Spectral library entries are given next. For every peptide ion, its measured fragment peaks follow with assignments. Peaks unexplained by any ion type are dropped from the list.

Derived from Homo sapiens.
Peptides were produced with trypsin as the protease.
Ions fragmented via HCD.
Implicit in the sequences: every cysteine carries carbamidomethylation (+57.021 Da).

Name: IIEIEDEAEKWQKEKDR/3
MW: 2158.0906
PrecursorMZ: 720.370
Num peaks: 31
159.091 5 immonium W
175.119 46 y1
199.180 100 a2
215.138 24 internal-IE-CO
225.123 5 internal-IE-H2O
227.176 37 b2
243.133 27 internal-IE
245.076 11 internal-ED
290.146 5 y2
316.113 4 internal-DEA
356.218 18 b3
374.120 4 internal-EDE
418.242 13 y3
445.158 4 internal-EDEA
547.286 12 y4
659.348 10 y10++
675.377 13 y5
714.868 4 y11-H2O++
715.369 4 y11-H2O++ isotope
723.870 21 y11++
781.381 25 y12++
803.440 17 y6
836.896 12 y13-H2O++
845.909 21 y13++
902.452 30 y14++
957.962 27 y15-H2O++
966.965 38 y15++
989.518 29 y7
1023.520 12 y16++
1117.608 13 y8
1317.692 5 y10
Probability correct: 99%